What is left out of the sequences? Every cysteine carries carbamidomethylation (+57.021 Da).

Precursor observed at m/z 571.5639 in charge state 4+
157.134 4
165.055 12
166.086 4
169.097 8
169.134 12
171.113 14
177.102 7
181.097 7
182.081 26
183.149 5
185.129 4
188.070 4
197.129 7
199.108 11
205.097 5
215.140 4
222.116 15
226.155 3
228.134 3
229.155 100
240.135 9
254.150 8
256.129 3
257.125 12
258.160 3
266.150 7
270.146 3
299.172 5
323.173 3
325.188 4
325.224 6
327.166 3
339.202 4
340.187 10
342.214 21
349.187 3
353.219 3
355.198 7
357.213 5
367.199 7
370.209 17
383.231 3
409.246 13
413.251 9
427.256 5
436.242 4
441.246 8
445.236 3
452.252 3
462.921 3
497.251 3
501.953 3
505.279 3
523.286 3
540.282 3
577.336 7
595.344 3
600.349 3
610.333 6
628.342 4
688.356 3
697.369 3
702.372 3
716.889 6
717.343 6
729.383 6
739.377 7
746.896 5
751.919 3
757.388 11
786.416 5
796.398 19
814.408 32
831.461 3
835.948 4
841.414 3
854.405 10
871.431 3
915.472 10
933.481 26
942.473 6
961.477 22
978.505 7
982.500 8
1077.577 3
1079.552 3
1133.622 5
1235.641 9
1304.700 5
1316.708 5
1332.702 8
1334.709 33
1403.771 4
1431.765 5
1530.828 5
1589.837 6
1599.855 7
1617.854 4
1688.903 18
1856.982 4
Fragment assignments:
| m/z | ion |
|---|---|
| 229.16 | y2 |
| 240.14 | b2-H2O |
| 254.15 | PGV internal |
| 256.13 | SAP internal |
| 266.15 | PAP internal |
| 270.15 | APT internal |
| 327.17 | SAPA internal |
| 339.20 | b3-H2O |
| 340.19 | b3-NH3 |
| 353.22 | PGVV internal |
| 355.20 | PVSA internal |
| 357.21 | b3 |
| 367.20 | PAPT internal |
| 383.23 | VPVS internal |
| 409.25 | y4-H2O |
| 427.26 | y4 |
| 452.25 | PVSAP internal |
| 523.29 | PVSAPA internal |
| 540.28 | b10 2+ |
| 577.34 | y6-H2O |
| 595.34 | y6 |
| 717.34 | b7 |
| 835.95 | b17-H2O 2+ |
| 854.41 | b8 |
| 982.50 | b9 |
| 1079.55 | b10 |
| 1235.64 | b12 |
| 1316.71 | b13-H2O |
| 1334.71 | b13 |
| 1403.77 | a14 |
| 1431.77 | b14 |
| 1530.83 | b15 |
| 1599.86 | b16-H2O |
| 1617.85 | b16 |
| 1688.90 | b17 |
| 1856.98 | b19 |
Rank 1: KEVTGSDHKPGVVPVSAPAPTPL - very strong
Modifications: none; Molecular formula: C102H167N27O32; Monoisotopic mass: 2282.2270 Da; Share of listed intensity explained: 41%; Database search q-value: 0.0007; Protein: glutamate--tRNA ligase (ears-1, Q23315); Neutral mass: 2282.226 Da

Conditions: The sample analysed here came from Caenorhabditis elegans. Digestion was done with chymotrypsin.